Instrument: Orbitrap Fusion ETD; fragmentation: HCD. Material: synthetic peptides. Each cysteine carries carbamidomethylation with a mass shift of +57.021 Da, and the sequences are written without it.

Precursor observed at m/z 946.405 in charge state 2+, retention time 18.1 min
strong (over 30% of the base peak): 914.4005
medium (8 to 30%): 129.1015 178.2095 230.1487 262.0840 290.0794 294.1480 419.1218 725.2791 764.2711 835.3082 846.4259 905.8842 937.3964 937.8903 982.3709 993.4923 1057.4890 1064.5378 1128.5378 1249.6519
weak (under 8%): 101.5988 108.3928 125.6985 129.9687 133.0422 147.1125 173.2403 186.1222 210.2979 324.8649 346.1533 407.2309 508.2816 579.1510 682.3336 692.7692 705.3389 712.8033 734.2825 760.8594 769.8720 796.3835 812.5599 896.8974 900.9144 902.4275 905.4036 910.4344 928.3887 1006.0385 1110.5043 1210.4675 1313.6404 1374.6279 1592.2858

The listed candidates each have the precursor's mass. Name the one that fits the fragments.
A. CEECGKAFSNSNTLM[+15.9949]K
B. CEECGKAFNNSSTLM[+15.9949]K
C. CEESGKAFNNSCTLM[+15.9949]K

B, namely CEECGKAFNNSSTLM[+15.9949]K. Number of matched b and y ions: 15 for A, 18 for B and 7 for C.

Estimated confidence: firm, 99%
Assigned peaks: [(147.1125, "y1+"), (294.1480, "y2+"), (407.2309, "y3+"), (508.2816, "y4+"), (682.3336, "y6+"), (796.3835, "y7+"), (910.4344, "y8+"), (1057.4890, "y9+"), (1128.5378, "y10+"), (1313.6404, "y12+"), (290.0794, "b2+"), (419.1218, "b3+"), (579.1510, "b4+"), (764.2711, "b6+"), (835.3082, "b7+"), (982.3709, "b8+"), (1210.4675, "b10+"), (692.7692, "b12++"), (129.1015, "y1-H2O+"), (230.1487, "y2-CH4SO+"), (846.4259, "y8-CH4SO+"), (993.4923, "y9-CH4SO+"), (1064.5378, "y10-CH4SO+"), (1110.5043, "y10-H2O+"), (1249.6519, "y12-CH4SO+"), (734.2825, "b13-H2O++"), (133.0422, "a1+"), (262.0840, "a2+"), (914.4005, "p-CH4SO++"), (937.3964, "p-H2O++"), (937.8903, "p-NH3++"), (186.1222, "int GK"), (346.1533, "int CGK")]